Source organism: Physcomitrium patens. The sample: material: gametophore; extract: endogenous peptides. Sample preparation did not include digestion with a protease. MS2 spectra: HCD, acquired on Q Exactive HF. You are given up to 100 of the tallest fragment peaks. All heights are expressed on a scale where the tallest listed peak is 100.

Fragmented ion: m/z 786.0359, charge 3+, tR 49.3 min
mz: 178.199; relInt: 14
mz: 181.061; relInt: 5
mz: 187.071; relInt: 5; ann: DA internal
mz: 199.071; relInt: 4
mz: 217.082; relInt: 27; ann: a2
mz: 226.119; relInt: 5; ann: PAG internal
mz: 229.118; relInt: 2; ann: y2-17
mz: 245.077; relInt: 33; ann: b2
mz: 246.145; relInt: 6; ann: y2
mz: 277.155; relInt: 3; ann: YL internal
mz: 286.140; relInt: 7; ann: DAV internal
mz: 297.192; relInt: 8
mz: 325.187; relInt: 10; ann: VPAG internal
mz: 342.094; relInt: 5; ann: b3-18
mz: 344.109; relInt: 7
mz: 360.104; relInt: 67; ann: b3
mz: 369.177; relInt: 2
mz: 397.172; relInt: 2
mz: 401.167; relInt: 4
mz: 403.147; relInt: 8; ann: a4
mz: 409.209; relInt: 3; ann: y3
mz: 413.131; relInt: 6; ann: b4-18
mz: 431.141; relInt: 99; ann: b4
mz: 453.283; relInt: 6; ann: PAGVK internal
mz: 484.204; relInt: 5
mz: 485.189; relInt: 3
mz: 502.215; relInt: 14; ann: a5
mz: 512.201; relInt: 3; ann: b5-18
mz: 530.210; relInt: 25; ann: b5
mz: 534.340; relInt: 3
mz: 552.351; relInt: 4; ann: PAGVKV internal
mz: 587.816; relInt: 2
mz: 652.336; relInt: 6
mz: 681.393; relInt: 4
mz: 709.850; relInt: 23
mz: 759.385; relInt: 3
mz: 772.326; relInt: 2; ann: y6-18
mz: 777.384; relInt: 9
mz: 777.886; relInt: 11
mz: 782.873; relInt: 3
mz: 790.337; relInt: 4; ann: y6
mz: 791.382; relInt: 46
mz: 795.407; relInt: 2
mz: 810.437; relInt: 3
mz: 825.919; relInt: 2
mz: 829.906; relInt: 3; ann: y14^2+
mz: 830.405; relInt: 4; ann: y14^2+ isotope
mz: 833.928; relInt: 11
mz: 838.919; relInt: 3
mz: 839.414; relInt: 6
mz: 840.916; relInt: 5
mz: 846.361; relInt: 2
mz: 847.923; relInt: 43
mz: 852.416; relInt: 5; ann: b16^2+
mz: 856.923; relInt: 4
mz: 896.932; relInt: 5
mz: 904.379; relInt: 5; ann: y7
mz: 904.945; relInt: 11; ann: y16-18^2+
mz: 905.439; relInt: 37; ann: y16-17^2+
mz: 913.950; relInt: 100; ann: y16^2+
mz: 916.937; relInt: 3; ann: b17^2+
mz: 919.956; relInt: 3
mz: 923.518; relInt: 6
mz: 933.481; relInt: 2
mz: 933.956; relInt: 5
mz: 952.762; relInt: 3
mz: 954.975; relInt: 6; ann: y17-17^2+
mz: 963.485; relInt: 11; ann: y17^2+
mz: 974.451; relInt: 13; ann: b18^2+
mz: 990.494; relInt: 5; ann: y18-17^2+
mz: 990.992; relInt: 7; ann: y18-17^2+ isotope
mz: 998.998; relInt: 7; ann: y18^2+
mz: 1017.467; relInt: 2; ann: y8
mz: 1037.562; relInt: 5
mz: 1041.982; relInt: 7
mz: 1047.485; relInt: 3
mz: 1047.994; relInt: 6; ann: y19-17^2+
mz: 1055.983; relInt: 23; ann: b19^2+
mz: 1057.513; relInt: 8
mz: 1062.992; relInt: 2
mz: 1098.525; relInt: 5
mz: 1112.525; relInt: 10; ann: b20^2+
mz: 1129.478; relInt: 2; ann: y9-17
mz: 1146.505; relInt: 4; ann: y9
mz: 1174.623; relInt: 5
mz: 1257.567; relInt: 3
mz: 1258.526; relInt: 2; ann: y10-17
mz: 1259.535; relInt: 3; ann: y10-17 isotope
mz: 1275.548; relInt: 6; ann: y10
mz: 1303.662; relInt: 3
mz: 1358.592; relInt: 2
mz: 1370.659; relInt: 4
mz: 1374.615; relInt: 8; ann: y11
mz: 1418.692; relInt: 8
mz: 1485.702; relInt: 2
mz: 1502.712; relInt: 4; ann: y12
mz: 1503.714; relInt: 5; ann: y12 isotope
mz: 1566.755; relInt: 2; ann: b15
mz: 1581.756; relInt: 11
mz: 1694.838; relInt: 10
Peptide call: DEDAVPAGVKVEELNHEDYLN
P(correct): 0.99
Chemical formula: C101H154N26O39 | Precursor mass error: -0.3 ppm | Explained intensity: 65% | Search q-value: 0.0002 | Taxon: Physcomitrium patens | Residues whose order the peaks leave open: D1-E2, P6-A7, G8-V9